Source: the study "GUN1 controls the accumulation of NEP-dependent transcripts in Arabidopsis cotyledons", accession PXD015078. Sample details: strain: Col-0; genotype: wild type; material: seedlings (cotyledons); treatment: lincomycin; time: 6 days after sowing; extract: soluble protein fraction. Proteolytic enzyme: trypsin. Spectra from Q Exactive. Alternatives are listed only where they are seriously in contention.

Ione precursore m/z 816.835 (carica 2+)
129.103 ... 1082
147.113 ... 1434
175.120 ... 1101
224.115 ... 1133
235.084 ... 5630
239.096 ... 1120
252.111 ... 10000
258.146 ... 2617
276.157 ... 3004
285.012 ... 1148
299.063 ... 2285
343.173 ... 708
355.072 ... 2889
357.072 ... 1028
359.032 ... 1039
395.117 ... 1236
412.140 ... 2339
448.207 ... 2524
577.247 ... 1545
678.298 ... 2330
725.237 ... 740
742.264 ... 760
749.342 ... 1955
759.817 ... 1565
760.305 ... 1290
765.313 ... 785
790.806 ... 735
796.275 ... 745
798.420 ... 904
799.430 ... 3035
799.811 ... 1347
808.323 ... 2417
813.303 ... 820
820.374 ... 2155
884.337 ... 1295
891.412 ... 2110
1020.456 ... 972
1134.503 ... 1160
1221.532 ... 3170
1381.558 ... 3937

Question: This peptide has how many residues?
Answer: Its length is 15 residues.

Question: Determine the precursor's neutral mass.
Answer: Take the m/z, subtract 1.00728, multiply what remains by 2, and you get 1631.655 Da.

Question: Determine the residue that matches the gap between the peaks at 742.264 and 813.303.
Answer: The distance between the peaks is 71.039, which fits the residue mass of alanine (A), 71.037.

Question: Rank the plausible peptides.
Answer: NHC(cam)SNEAAATEGDEK [near certain, 99%]

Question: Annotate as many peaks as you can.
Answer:
mz,ion
147.113,y1
276.157,y2
448.207,y4
577.247,y5
678.298,y6
749.342,y7
820.374,y8
891.412,y9
1020.456,y10
1134.503,y11
1221.532,y12
1381.558,y13
759.817,y14++
252.111,b2
412.140,b3
742.264,b6
813.303,b7
884.337,b8
129.103,y1-H2O
258.146,y2-H2O
235.084,b2-NH3
395.117,b3-NH3
725.237,b6-NH3
796.275,b7-NH3
224.115,a2
808.323,precursor-NH3++

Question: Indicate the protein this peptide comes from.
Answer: Protein CLMP1 (CLMP1, O48802), residues 732 to 746 (shared; other genes: 1).

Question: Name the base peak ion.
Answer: m/z 252.111 is due to b2, that is, the first 2 residues (NH), charge 1+.

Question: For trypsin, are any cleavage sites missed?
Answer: None present.

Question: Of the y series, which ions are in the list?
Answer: y1, y2, y4, y5, y6, y7, y8, y9, y10, y11, y12, y13 and y14.